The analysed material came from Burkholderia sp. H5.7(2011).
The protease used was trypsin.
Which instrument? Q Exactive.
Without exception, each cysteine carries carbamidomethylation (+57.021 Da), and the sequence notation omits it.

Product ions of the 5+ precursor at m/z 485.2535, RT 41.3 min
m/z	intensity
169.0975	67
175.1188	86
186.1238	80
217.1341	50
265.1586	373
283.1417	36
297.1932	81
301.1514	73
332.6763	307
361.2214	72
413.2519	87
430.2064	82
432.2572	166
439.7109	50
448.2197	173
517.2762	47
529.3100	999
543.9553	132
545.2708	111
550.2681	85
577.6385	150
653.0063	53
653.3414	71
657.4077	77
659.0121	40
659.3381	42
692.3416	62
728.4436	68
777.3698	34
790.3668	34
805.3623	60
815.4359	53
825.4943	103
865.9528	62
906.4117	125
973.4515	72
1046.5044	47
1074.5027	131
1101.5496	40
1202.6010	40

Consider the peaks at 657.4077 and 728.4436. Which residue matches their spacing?
The distance between the peaks is 71.0359, which fits the residue mass of alanine (A), 71.0371.

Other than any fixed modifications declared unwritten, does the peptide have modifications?
Nope.

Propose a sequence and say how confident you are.
FGKDPFTGEERWFPAKPASVR
How sure: 0.99
Other contenders: nothing close

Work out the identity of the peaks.
169.0975,PA internal
175.1188,y1
186.1238,GK internal
265.1586,y5^2
297.1932,PAK internal
301.1514,GKD internal
361.2214,y3
413.2519,y8^2
430.2064,b4-H2O
432.2572,y4
448.2197,b4
517.2762,a5
529.3100,y5
543.9553,y14^3
545.2708,b5
577.6385,y15^3
657.4077,y6
659.0121,y17^3
692.3416,b6
728.4436,y7
790.3668,b13-H2O^2
815.4359,y14^2
825.4943,y8
865.9528,y15^2

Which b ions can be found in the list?
b4, b5 and b6.

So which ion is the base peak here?
The signal at m/z 529.3100 is annotated y5: the last 5 residues (PASVR), charge 1+.